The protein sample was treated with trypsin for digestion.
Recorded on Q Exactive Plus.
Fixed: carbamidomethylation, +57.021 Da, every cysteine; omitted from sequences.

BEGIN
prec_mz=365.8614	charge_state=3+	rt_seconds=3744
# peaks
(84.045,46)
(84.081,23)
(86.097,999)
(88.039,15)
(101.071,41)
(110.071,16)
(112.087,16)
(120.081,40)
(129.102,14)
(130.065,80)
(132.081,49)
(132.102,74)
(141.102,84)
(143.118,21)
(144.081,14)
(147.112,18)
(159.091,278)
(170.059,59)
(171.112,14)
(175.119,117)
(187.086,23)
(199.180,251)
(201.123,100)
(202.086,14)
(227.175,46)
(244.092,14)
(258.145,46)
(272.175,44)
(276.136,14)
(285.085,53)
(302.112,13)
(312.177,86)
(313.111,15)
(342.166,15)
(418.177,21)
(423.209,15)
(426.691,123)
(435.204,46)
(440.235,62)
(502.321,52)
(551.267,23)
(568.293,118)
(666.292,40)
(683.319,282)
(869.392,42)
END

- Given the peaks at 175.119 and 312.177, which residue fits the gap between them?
  Between the peaks lies a gap of 137.058, matching histidine (H), for which the residue mass is 137.059.

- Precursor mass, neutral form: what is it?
  That works out to 1094.562 Da: (m/z − 1.00728) × 3.

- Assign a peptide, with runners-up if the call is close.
  LLWDQQHR
Confidence in the match: secure, 99%

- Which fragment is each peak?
  y1 175.119
y2 312.177
y3 440.235
y4 568.293
y5 683.319
y5++ 342.166
y6 869.392
y6++ 435.204
b2 227.175
y3-NH3 423.209
y4-NH3 551.267
y4-NH3++ 276.136
y5-NH3 666.292
y6-NH3++ 426.691
a2 199.180
int DQ 244.092
int WD 302.112
imm. Q-NH3 84.045
imm. L/I 86.097
imm. D 88.039
imm. Q 101.071
imm. H 110.071
imm. R-NH3 112.087
imm. W 159.091

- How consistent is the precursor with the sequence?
  The error is +0.2 ppm, given a calculated m/z of 365.8613.

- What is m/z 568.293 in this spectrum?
  At m/z 568.293 the ion is y4, which denotes the last 4 residues (QQHR), charge 1+.

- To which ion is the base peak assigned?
  The m/z 86.097 peak is imm. L/I, meaning the immonium ion of leucine or isoleucine.